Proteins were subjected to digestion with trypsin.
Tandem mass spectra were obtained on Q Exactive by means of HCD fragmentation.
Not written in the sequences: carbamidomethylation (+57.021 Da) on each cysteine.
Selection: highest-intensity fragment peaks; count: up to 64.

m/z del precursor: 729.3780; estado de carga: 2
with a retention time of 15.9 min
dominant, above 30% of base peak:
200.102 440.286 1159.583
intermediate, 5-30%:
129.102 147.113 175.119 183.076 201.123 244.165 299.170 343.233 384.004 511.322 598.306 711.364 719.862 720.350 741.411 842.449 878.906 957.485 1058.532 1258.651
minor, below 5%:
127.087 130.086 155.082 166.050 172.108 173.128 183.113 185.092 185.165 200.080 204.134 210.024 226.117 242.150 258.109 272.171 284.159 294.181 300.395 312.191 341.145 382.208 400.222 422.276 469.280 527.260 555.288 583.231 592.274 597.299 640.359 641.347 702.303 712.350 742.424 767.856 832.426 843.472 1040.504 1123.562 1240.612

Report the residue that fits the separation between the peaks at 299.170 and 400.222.
For a gap of 101.052, the match is threonine (T), with residue mass 101.048.

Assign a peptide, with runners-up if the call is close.
AQVTTDTTEAPPVK
Reliability: confident, 99%
Close rivals: -

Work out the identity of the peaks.
200.10 is b2, 440.29 is y4, 1159.58 is y11, 183.08 is b2-17, 1258.65 is y12, 1058.53 is y10, 299.17 is b3, 511.32 is y5, 957.49 is y9, 129.10 is y1-18, 201.12 is internal VT, 147.11 is y1, 343.23 is y3, 741.41 is y7, 640.36 is y6, 400.22 is b4, 422.28 is y4-18, 130.09 is y1-17, 172.11 is a2, 382.21 is b4-18, 294.18 is internal PPV, 183.11 is internal VT-18, 173.13 is internal VT-28